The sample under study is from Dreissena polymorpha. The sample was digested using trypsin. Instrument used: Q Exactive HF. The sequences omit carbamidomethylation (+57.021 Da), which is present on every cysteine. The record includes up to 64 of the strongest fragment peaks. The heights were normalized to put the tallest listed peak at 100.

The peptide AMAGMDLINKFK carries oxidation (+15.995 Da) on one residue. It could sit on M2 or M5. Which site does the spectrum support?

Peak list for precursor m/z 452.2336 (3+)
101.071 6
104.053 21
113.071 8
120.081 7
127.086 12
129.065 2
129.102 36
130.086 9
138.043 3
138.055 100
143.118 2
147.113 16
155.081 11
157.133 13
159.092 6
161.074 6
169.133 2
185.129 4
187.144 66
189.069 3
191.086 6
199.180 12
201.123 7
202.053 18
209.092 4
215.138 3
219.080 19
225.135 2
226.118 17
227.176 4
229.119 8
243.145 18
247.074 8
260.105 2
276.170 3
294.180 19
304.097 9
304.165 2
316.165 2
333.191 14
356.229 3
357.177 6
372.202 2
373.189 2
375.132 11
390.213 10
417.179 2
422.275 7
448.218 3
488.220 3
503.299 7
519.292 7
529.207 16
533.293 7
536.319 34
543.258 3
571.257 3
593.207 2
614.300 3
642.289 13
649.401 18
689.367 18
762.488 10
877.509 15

The position is M2, as in AM[Oxidation]AGMDLINKFK. Fits M2, not M5: b2 at 219.080 and y9++ at 533.293.

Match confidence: confident
Marked peaks:
147.113  y1
294.180  y2
422.275  y3
536.319  y4
649.401  y5
762.488  y6
877.509  y7
533.293  y9++
219.080  b2
593.207  b6
129.102  y1-H2O
130.086  y1-NH3
276.170  y2-H2O
519.292  y4-NH3
155.081  b2-CH4SO
226.118  b3-CH4SO
529.207  b6-CH4SO
642.289  b7-CH4SO
191.086  a2
260.105  internal AGM
304.097  internal GMD
356.229  internal INK
375.132  internal AGMD
390.213  internal NKF
417.179  internal GMDL
503.299  internal INKF
104.053  Imm-M
120.081  Imm-F